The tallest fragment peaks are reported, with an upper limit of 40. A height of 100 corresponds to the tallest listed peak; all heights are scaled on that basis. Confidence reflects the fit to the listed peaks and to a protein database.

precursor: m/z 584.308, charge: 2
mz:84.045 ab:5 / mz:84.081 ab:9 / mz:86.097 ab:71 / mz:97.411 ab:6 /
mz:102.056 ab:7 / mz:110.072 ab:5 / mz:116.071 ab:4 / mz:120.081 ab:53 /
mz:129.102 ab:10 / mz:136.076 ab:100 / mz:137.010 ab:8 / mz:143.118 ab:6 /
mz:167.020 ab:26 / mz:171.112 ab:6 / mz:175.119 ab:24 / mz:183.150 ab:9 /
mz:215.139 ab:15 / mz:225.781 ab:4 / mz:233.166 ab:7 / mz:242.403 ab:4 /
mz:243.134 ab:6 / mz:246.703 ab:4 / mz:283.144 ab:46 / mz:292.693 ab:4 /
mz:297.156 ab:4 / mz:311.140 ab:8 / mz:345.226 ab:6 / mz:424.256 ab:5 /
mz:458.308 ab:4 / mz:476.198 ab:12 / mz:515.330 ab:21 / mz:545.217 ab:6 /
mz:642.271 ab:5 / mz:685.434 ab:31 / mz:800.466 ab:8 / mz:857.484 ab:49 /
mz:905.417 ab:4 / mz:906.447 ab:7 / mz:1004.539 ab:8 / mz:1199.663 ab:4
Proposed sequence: YFGDGIGIAVR [0.90]
Monoisotopic mass: 1166.6084 Da
Intensity explained: 70%
Bond coverage: 7 of 10
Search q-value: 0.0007
Order not shown by the fragments: Y1-F2, G5-I6, A9-V10
Assigned peaks: 86.097 = imm(L/I), 120.081 = imm(F), 136.076 = imm(Y), 143.118 = GI-CO internal, 171.112 = GI internal, 175.119 = y1, 283.144 = a2, 311.140 = b2, 345.226 = y3, 458.308 = y4, 515.330 = y5, 685.434 = y7, 800.466 = y8, 857.484 = y9

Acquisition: The proteins had been digested by trypsin. Instrument = Q Exactive; fragmentation = HCD.